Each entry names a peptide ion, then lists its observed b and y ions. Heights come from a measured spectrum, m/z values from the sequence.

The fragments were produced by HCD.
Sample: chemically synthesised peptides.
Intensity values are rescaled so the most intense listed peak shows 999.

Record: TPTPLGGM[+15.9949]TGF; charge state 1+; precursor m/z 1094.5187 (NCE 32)
<peaks>
* 199.108 -> 160 b2
* 223.108 -> 20 y2
* 300.155 -> 120 b3
* 324.155 -> 60 y3
* 397.208 -> 40 b4
* 471.191 -> 40 y4
* 510.292 -> 230 b5
* 567.314 -> 70 b6
* 585.234 -> 80 y6
* 624.335 -> 80 b7
* 698.318 -> 40 y7
* 771.371 -> 120 b8
* 795.371 -> 999 y8
* 872.418 -> 30 b9
* 896.418 -> 130 y9
* 993.471 -> 70 y10
</peaks>

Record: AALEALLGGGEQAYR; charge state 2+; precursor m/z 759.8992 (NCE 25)
<peaks>
* 175.119 -> 40 y1
* 256.166 -> 60 b3
* 338.182 -> 40 y2
* 385.208 -> 80 b4
* 409.219 -> 30 y3
* 456.245 -> 190 b5
* 537.278 -> 40 y4
* 569.329 -> 360 b6
* 632.320 -> 10 y12^2+
* 666.321 -> 20 y5
* 682.413 -> 170 b7
* 688.862 -> 20 y13^2+
* 723.342 -> 90 y6
* 739.435 -> 50 b8
* 780.363 -> 240 y7
* 796.456 -> 20 b9
* 837.385 -> 999 y8
* 950.469 -> 440 y9
* 1063.553 -> 170 y10
* 1134.590 -> 110 y11
* 1181.616 -> 10 b13
* 1263.633 -> 40 y12
</peaks>

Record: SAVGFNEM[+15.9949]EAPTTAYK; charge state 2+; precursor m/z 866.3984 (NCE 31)
<peaks>
* 147.113 -> 120 y1
* 159.076 -> 160 b2
* 258.145 -> 130 b3
* 310.176 -> 250 y2
* 315.166 -> 160 b4
* 381.213 -> 180 y3
* 462.235 -> 100 b5
* 482.261 -> 150 y4
* 514.242 -> 20 y9^2+
* 576.278 -> 30 b6
* 578.763 -> 20 y10^2+
* 583.309 -> 40 y5
* 635.785 -> 60 y11^2+
* 680.361 -> 999 y6
* 705.320 -> 20 b7
* 709.319 -> 90 y12^2+
* 737.830 -> 60 y13^2+
* 751.398 -> 440 y7
* 787.364 -> 160 y14^2+
* 852.356 -> 20 b8
* 880.441 -> 320 y8
* 981.398 -> 10 b9
* 1027.476 -> 340 y9
* 1052.435 -> 70 b10
* 1156.519 -> 260 y10
* 1270.562 -> 360 y11
* 1417.630 -> 70 y12
* 1474.652 -> 190 y13
* 1573.720 -> 20 y14
</peaks>

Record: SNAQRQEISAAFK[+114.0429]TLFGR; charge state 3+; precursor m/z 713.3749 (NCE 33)
<peaks>
* 175.119 -> 80 y1
* 202.082 -> 150 b2
* 232.140 -> 200 y2
* 273.119 -> 50 b3
* 343.172 -> 20 b6^2+
* 379.209 -> 290 y3
* 407.694 -> 140 b7^2+
* 418.243 -> 110 y6^2+
* 464.236 -> 70 b8^2+
* 491.777 -> 250 y7^2+
* 492.293 -> 300 y4
* 507.752 -> 100 b9^2+
* 527.296 -> 80 y8^2+
* 543.270 -> 80 b10^2+
* 557.279 -> 50 b5
* 562.814 -> 30 y9^2+
* 578.789 -> 50 b11^2+
* 593.341 -> 999 y5
* 606.330 -> 20 y10^2+
* 685.338 -> 80 b6
* 773.392 -> 30 b13^2+
* 814.380 -> 440 b7
* 835.478 -> 519 y6
* 869.473 -> 60 y14^2+
* 927.464 -> 210 b8
* 933.503 -> 60 y15^2+
* 969.021 -> 160 y16^2+
* 982.547 -> 470 y7
* 1014.496 -> 120 b9
* 1053.584 -> 320 y8
* 1085.533 -> 250 b10
* 1124.621 -> 130 y9
* 1156.571 -> 320 b11
* 1211.653 -> 330 y10
* 1303.639 -> 190 b12
</peaks>

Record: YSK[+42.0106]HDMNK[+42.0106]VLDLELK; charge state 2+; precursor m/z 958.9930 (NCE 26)
<peaks>
* 147.113 -> 130 y1
* 260.197 -> 659 y2
* 389.239 -> 230 y3
* 502.324 -> 719 y4
* 558.267 -> 230 b4
* 617.350 -> 470 y5
* 673.294 -> 170 b5
* 708.335 -> 500 b11^2+
* 730.435 -> 200 y6
* 748.893 -> 999 y12^2+
* 829.398 -> 170 b13^2+
* 833.945 -> 969 y13^2+
* 877.461 -> 240 y14^2+
* 1088.483 -> 390 b8
* 1113.651 -> 180 y9
* 1187.551 -> 260 b9
* 1300.635 -> 430 b10
* 1359.719 -> 559 y11
* 1415.662 -> 539 b11
* 1496.778 -> 460 y12
* 1657.789 -> 450 b13
</peaks>